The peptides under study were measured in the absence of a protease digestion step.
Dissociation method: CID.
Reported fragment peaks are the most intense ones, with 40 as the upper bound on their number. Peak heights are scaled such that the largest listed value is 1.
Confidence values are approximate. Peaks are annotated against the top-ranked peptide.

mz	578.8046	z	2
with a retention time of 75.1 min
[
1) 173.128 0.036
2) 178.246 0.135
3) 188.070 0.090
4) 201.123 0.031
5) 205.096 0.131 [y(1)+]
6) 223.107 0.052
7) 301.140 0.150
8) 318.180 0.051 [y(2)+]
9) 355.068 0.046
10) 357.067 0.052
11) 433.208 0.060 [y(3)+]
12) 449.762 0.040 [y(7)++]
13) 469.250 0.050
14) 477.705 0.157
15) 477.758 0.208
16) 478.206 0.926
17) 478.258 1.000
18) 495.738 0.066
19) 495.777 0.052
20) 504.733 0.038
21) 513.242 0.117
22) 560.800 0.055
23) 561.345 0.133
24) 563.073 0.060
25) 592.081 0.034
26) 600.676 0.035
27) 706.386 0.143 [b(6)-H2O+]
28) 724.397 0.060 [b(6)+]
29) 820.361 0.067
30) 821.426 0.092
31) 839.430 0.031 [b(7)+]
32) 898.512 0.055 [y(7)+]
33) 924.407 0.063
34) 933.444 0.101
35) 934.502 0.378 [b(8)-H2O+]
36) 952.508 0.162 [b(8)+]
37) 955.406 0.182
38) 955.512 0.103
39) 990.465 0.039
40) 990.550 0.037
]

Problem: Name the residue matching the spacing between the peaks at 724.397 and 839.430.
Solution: The gap is 115.033, which matches aspartate (D), residue mass 115.027.

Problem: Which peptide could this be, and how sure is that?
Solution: EEPRVIDLW, probability 99%

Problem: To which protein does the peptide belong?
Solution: Alpha-2-macroglobulin receptor-associated protein (LRPAP1, P30533), residues 253 to 261.

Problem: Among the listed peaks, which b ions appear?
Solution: b6, b7 and b8.